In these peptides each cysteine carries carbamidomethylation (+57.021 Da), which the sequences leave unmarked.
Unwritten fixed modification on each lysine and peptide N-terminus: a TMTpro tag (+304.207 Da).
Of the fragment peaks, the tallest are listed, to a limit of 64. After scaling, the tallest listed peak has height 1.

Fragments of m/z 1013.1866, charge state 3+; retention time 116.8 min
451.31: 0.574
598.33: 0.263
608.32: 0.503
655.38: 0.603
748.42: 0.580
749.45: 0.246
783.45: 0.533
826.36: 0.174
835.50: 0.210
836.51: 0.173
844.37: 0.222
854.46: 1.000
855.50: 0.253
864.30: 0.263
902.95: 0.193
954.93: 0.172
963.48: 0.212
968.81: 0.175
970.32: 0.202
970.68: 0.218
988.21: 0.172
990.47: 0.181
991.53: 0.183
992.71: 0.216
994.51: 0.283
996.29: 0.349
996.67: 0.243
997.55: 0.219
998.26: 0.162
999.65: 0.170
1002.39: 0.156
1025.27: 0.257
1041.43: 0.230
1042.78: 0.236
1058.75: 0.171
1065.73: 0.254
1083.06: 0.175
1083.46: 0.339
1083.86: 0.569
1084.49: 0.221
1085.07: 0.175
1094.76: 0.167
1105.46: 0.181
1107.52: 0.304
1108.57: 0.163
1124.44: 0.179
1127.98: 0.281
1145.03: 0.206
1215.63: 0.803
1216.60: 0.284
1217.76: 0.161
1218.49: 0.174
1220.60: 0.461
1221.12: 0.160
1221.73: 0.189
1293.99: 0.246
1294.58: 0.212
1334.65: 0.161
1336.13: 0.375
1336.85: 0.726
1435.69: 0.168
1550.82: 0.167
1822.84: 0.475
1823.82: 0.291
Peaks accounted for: {"451.31": "y1+", "598.33": "y2+", "608.32": "y8++", "655.38": "y3+", "783.45": "y4+", "826.36": "b11++", "854.46": "y5+", "855.50": "y5+ M+1", "864.30": "b4+", "902.95": "b13-H2O++", "1083.46": "b16-H2O++", "1107.52": "b6+", "1108.57": "b6+ M+1", "1127.98": "b17++", "1215.63": "y8+", "1216.60": "y8+ M+1", "1220.60": "b7+ or b19++", "1293.99": "b20++", "1334.65": "b8+", "1435.69": "b9+", "1550.82": "b10+", "1822.84": "b13+", "1823.82": "b13+ M+1"}
Peptide: LEWMGWINTDTGNPTYAQGFK
Estimated confidence: high, 99%
Alternative assignments: -
Elemental formula: C127[13C]14H207N29[15N]4O39S | Mass error: +2.6 ppm | Share of listed intensity explained: 47%

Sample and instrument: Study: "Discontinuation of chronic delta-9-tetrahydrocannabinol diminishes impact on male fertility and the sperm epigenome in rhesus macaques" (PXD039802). Source species: Macaca mulatta. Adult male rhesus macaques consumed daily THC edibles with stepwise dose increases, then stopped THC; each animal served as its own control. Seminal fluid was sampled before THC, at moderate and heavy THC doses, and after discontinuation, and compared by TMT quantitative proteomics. Seminal fluid proteins digested on S-Trap micro with trypsin, labelled with TMTpro 18-plex in two plexes with pooled references; 2D reversed-phase fractionation (20 fractions), 140-min LC, Orbitrap Fusion SPS-MS3. Sample conditions: run type: fraction series; material: seminal fluid; mixed conditions: pre-THC, moderate THC, heavy THC and post-discontinuation samples plus pooled reference. Proteolytic enzyme: trypsin. These spectra were measured on Orbitrap Fusion. Expect fragment mass errors of up to 0.5 m/z.